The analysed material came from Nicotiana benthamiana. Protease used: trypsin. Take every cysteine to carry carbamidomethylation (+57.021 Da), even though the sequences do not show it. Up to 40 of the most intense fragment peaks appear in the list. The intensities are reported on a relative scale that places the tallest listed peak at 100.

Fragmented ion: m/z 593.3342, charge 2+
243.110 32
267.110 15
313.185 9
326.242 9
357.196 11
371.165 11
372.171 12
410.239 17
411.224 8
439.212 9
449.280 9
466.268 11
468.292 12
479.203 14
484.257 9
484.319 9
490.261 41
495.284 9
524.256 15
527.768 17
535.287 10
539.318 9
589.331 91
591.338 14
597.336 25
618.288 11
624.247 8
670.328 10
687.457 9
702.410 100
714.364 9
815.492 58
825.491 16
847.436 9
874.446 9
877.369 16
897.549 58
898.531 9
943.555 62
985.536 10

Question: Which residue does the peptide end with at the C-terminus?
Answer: It is arginine (R).

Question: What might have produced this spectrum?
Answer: NGAQLLVLSDR
Confidence in the match: confident, 99%
Close rivals: nothing close

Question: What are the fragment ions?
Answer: 702.41 y6, 589.33 y5, 943.56 y8, 815.49 y7, 490.26 y4, 243.11 b3, 597.34 b6, 371.17 b4, 313.19 int AQL, 484.26 b5, 326.24 int LLV

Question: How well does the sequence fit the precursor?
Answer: The expected m/z is 593.3329, making the error +2.1 ppm.

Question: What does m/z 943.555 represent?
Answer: The peak at m/z 943.555 is y8: the last 8 residues (QLLVLSDR), charge 1+.

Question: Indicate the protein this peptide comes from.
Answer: glutamate synthase (ferredoxin) (LOC104241431, A0A1U7Y601, Nicotiana sylvestris), residues 703 to 713 (not unique: other genes encoding it, 3).

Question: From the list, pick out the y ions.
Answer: y4, y5, y6, y7 and y8.